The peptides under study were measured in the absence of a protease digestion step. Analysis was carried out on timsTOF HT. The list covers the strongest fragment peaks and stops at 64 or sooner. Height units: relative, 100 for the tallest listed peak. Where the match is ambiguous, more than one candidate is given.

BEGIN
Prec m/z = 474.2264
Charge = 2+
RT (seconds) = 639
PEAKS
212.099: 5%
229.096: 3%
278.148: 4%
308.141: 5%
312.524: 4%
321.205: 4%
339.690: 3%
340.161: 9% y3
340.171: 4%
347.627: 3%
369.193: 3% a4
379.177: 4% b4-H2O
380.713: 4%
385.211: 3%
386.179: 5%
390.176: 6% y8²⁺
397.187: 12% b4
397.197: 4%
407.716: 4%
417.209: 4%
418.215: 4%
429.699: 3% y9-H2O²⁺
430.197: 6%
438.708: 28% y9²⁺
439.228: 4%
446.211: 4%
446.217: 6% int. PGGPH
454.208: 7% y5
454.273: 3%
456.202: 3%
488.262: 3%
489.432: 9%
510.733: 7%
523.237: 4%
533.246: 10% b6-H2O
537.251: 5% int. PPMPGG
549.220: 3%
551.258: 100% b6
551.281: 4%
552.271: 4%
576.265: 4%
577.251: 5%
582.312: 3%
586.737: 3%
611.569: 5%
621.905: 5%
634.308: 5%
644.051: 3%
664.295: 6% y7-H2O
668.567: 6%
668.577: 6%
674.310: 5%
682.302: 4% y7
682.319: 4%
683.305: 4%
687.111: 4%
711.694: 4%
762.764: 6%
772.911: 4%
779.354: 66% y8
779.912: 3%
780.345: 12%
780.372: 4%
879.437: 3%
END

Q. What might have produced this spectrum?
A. APPMPGGPHS
Estimated confidence: firm, 99%

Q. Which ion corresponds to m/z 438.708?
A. That's y9²⁺ at m/z 438.708, in other words the last 9 residues (PPMPGGPHS), charge 2+.

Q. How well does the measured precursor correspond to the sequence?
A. The theoretical m/z is 474.2238, which gives an error of +5.4 ppm.

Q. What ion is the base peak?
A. m/z: 551.258 | Ion: b6 | Description: the first 6 residues (APPMPG), charge 1+